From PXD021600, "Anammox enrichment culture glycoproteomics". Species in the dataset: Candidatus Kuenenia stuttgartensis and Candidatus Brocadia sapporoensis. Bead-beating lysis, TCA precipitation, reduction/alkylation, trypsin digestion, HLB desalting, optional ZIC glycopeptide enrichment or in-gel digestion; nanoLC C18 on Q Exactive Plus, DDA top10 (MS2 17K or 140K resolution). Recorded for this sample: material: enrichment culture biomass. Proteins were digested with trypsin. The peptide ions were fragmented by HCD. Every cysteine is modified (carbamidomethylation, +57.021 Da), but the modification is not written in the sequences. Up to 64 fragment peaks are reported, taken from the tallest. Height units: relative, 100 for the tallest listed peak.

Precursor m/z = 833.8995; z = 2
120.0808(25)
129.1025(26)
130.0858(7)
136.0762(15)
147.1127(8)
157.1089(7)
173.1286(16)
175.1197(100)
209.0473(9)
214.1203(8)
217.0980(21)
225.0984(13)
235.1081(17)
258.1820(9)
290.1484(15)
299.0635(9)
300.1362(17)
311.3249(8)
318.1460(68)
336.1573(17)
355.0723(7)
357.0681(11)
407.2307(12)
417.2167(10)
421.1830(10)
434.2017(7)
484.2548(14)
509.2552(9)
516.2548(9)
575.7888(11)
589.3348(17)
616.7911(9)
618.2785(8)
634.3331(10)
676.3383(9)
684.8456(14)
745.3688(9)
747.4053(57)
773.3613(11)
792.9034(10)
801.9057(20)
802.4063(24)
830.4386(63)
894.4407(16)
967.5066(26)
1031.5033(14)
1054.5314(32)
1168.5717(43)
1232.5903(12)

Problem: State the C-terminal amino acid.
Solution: R, that is, arginine.

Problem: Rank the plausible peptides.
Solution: FSTVNSHM[Oxidation]GTSLVDR
Confidence: 99%

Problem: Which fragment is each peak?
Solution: y1+ 175.12, b3-H2O+ 318.15, y8-CH4SO+ 830.44, y7+ 747.41, y11-CH4SO+ 1168.57, y10-CH4SO+ 1054.53, y9-CH4SO+ 967.51, immonium F 120.08, prec-CH4SO++ isotope 802.41, b2-H2O+ 217.10, prec-CH4SO++ 801.91, y5+ 589.33, b3+ 336.16, b2+ 235.11, y8+ 894.44, y2+ 290.15, y9+ 1031.50, y9-CH4SO++ 484.25, SH internal 225.10, y11+ 1232.59, b7+ 773.36, b4-H2O+ 417.22, a7+ 745.37, y9++ 516.25, y11++ 616.79, VN internal 214.12, y1-H2O+ 157.11